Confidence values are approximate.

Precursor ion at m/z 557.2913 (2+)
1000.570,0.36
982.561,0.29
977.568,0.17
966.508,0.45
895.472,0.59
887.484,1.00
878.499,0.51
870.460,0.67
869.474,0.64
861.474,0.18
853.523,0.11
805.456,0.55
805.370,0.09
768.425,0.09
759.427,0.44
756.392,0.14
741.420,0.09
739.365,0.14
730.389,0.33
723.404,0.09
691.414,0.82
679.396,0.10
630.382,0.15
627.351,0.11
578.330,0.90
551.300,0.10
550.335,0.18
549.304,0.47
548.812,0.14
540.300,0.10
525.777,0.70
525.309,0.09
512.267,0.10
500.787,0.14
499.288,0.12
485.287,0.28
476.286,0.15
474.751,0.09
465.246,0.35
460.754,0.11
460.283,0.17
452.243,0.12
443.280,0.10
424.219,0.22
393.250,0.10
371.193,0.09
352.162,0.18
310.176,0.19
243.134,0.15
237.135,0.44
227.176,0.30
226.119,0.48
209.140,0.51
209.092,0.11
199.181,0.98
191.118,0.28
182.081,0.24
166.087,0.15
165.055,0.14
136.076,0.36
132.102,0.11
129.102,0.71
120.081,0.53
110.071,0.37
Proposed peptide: FASEKKWAF
Probability: 90%
Alternative assignments: nothing close
Elemental formula: C55H76N12O13; Monoisotopic mass: 1112.5655 Da; Precursor error: +2.3 ppm; Bond coverage: 5 of 8; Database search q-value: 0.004; Protein: Gem-associated protein 4 (GEMIN4, P57678); Residues the ladder does not order: S3-E4, K6-A8
Peak assignments:
1000.570,0.36 = unassigned
982.561,0.29 = unassigned
977.568,0.17 = unassigned
966.508,0.45 = y8+
895.472,0.59 = y7+
887.484,1.00 = unassigned
878.499,0.51 = unassigned
870.460,0.67 = unassigned
869.474,0.64 = unassigned
861.474,0.18 = unassigned
853.523,0.11 = unassigned
805.456,0.55 = unassigned
805.370,0.09 = unassigned
768.425,0.09 = unassigned
759.427,0.44 = unassigned
756.392,0.14 = unassigned
741.420,0.09 = unassigned
739.365,0.14 = unassigned
730.389,0.33 = unassigned
723.404,0.09 = unassigned
691.414,0.82 = unassigned
679.396,0.10 = y5+
630.382,0.15 = unassigned
627.351,0.11 = unassigned
578.330,0.90 = unassigned
551.300,0.10 = y4+
550.335,0.18 = unassigned
549.304,0.47 = unassigned
548.812,0.14 = unassigned
540.300,0.10 = unassigned
525.777,0.70 = unassigned
525.309,0.09 = unassigned
512.267,0.10 = unassigned
500.787,0.14 = unassigned
499.288,0.12 = unassigned
485.287,0.28 = unassigned
476.286,0.15 = unassigned
474.751,0.09 = b8++
465.246,0.35 = unassigned
460.754,0.11 = unassigned
460.283,0.17 = unassigned
452.243,0.12 = unassigned
443.280,0.10 = unassigned
424.219,0.22 = unassigned
393.250,0.10 = unassigned
371.193,0.09 = unassigned
352.162,0.18 = unassigned
310.176,0.19 = unassigned
243.134,0.15 = unassigned
237.135,0.44 = unassigned
227.176,0.30 = unassigned
226.119,0.48 = unassigned
209.140,0.51 = unassigned
209.092,0.11 = unassigned
199.181,0.98 = unassigned
191.118,0.28 = a2+
182.081,0.24 = unassigned
166.087,0.15 = y1+
165.055,0.14 = unassigned
136.076,0.36 = unassigned
132.102,0.11 = unassigned
129.102,0.71 = unassigned
120.081,0.53 = F immonium
110.071,0.37 = unassigned
Probable second peptide in the scan: HVDLLINKY, 2+, precursor 557.82. Ions: y1+ 182.081, b2+ 237.135, y2+ 310.176, b3+ 352.162, y3+ 424.219, b4+ 465.246, b5+ 578.330, b6+ 691.414, b7+ 805.456, y7+ 878.499, y8+ 977.568

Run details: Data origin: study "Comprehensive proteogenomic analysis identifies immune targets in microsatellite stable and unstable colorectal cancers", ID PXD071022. The material is from Homo sapiens. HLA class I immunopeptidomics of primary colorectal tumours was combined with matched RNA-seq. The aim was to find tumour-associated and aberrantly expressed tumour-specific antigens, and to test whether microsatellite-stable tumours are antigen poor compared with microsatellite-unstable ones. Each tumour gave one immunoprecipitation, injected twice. Sample conditions: material: primary tumor tissue (colon); clinical group: colorectal adenocarcinoma; extract: HLA class I peptides (W6/32 immunoprecipitation). Protease: none. For these measurements the instrument was Orbitrap Ascend.